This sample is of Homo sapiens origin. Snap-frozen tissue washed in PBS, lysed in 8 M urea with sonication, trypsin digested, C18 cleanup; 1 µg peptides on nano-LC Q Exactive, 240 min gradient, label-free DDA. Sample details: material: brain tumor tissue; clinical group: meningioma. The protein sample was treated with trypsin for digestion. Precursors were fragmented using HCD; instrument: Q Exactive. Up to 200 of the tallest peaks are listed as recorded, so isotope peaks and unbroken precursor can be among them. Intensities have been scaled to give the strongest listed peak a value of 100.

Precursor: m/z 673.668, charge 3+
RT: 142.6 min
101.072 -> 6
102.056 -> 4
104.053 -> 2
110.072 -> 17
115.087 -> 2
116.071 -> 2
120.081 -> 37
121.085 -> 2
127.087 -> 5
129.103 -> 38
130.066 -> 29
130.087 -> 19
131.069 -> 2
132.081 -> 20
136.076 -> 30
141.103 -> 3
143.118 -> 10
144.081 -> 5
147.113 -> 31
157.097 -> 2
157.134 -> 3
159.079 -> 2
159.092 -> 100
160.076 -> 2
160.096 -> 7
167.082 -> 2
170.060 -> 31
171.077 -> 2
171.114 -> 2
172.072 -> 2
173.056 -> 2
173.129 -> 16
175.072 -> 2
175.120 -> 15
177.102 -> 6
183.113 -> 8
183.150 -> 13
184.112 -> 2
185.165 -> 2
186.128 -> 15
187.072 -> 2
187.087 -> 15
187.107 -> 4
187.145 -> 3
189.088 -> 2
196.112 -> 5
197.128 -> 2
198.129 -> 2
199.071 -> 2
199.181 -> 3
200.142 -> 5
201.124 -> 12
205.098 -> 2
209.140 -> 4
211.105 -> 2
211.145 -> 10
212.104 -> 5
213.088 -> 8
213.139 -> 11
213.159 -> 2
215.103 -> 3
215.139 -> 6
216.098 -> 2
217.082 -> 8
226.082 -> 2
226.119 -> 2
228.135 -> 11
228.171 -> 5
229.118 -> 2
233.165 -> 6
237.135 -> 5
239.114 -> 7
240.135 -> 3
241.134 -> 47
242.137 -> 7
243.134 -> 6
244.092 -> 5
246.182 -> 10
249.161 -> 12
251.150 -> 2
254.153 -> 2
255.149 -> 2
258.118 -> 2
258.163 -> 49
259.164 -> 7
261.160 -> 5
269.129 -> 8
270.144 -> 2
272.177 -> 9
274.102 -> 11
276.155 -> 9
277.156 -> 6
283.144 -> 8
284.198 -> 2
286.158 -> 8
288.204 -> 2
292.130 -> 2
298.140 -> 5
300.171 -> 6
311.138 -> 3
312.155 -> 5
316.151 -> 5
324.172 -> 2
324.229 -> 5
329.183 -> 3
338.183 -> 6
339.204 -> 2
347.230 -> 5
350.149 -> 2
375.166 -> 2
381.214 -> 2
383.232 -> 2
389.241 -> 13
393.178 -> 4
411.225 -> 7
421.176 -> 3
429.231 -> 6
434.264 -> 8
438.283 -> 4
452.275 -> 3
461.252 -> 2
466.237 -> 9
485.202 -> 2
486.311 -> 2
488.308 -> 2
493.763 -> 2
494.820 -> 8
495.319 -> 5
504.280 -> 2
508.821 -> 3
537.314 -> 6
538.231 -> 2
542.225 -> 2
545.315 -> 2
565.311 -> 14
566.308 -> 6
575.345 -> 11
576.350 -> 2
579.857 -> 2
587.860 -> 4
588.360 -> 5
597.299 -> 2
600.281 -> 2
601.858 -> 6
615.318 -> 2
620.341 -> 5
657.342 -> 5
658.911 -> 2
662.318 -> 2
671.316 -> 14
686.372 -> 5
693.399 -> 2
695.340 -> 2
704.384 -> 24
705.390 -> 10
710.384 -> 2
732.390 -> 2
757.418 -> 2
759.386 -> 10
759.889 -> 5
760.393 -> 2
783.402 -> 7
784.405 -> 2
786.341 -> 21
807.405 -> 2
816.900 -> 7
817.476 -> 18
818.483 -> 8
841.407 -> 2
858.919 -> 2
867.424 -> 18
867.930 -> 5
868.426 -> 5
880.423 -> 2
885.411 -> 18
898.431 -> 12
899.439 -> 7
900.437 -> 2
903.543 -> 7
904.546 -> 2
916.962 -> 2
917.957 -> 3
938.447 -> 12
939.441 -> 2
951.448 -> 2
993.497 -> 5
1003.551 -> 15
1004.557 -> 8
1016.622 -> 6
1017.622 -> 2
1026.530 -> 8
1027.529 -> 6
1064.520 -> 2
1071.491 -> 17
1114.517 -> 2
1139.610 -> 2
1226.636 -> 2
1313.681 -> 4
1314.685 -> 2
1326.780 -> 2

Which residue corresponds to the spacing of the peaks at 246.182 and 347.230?
For a gap of 101.048, the match is threonine (T), with residue mass 101.048.

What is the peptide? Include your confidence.
WVTDGFSSLKDYWSTVK 0.99

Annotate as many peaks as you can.
| m/z | ion |
|---|---|
| 159.092 | imm W |
| 258.163 | a2+ |
| 129.103 | y1-H2O+ |
| 120.081 | imm F |
| 147.113 | y1+ |
| 136.076 | imm Y |
| 130.087 | y1-NH3+ |
| 867.424 | y15++ |
| 898.431 | y7+ |
| 274.102 | TDG internal |
| 759.386 | y13++ |
| 246.182 | y2+ |
| 1026.530 | y8+ |
| 434.264 | y4+ |
| 286.158 | b2+ |
| 816.900 | y14++ |
| 259.164 | a2+ M+1 |
| 160.096 | imm W M+1 |
| 783.402 | y6+ |
| 899.439 | y7+ M+1 |
| 1027.529 | y8+ M+1 |
| 316.151 | VTD internal |
| 620.341 | y5+ |
| 867.930 | y15++ M+1 |
| 347.230 | y3+ |
| 868.426 | y15++ M+2 |
| 298.140 | VTD-H2O internal |
| 657.342 | y11++ |
| 228.171 | y2-H2O+ |
| 759.889 | y13++ M+1 |
| 1313.681 | y11+ |
| 421.176 | TDGF internal |
| 784.405 | y6+ M+1 |
| 1314.685 | y11+ M+1 |
| 916.962 | y16++ |
| 858.919 | y15-NH3++ |
| 292.130 | GFS internal |
| 1139.610 | y9+ |
| 1226.636 | y10+ |
| 375.166 | WST internal |
| 760.393 | y13++ M+2 |
| 880.423 | y7-H2O+ |
| 538.231 | YWST internal |
| 121.085 | imm F M+1 |
| 900.437 | y7+ M+2 |